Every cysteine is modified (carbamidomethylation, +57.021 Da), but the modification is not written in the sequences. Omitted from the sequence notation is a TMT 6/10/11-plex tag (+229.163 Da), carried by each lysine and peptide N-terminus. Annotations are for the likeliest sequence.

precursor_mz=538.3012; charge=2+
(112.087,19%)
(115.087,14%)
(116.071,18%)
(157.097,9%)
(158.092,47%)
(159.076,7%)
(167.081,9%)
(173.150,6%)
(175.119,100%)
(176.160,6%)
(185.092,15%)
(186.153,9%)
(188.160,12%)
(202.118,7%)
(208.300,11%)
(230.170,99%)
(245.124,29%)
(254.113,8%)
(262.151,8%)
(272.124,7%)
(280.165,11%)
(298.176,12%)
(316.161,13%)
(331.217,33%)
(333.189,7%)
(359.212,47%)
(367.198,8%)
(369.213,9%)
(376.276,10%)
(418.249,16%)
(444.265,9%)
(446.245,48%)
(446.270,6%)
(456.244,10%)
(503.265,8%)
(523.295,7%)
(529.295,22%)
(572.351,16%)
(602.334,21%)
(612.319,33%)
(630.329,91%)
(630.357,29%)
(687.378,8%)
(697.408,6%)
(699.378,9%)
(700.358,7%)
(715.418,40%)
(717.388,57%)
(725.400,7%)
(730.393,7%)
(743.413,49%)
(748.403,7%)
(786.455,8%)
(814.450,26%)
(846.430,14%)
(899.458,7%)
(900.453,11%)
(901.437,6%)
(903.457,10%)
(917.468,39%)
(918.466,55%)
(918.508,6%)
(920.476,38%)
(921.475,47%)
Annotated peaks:
| m/z | ion |
|---|---|
| 175.119 | y1 +R |
| 262.151 | y2 +S |
| 333.189 | y3 +A |
| 446.270 | y4 +L |
| 630.357 | y6 +PS |
| 717.388 | y7 +S |
| 359.212 | b1 +E |
| 446.245 | b2 +S |
| 630.329 | b4 +PS |
| 743.413 | b5 +L |
| 814.450 | b6 +A |
| 158.092 | y1-NH3 |
| 245.124 | y2-NH3 |
| 316.161 | y3-NH3 |
| 699.378 | y7-H2O |
| 700.358 | y7-NH3 |
| 612.319 | b4-H2O |
| 725.400 | b5-H2O |
| 331.217 | a1 |
| 418.249 | a2 |
| 602.334 | a4 |
| 715.418 | a5 |
| 786.455 | a6 |
| 529.295 | precursor-H2O++ |
| 157.097 | int SP-CO |
| 159.076 | int AS |
| 167.081 | int SP-H2O |
| 185.092 | int SP |
| 254.113 | int SPS-H2O |
| 272.124 | int SPS |
| 280.165 | int PSL-H2O |
| 298.176 | int PSL |
| 369.213 | int PSLA |
| 456.244 | int PSLAS |
| 112.087 | imm R-NH3 |
| 230.170 | cleaved tag |
Leading candidate: ESPSLASR
Certainty: confident, 99%
Other possibilities: none in contention
PTMs: only the fixed ones; Calculated mass: 1074.5872 Da; Error: +0.6 ppm; Cleavages seen: 6 of 7; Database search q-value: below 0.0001; Protein: Ataxin-2-like protein (ATXN2L, Q8WWM7); Position in protein: 338-345; Species: Homo sapiens; Precursor neutral mass: 1074.588 Da; Order not shown by the fragments: P3-S4

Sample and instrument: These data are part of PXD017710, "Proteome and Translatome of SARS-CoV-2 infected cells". The sample under study is from Homo sapiens. Recorded for this sample: run type: fraction series; material: cells; fraction: 2. Proteolysis was carried out with trypsin. Acquisition: HCD on Q Exactive HF.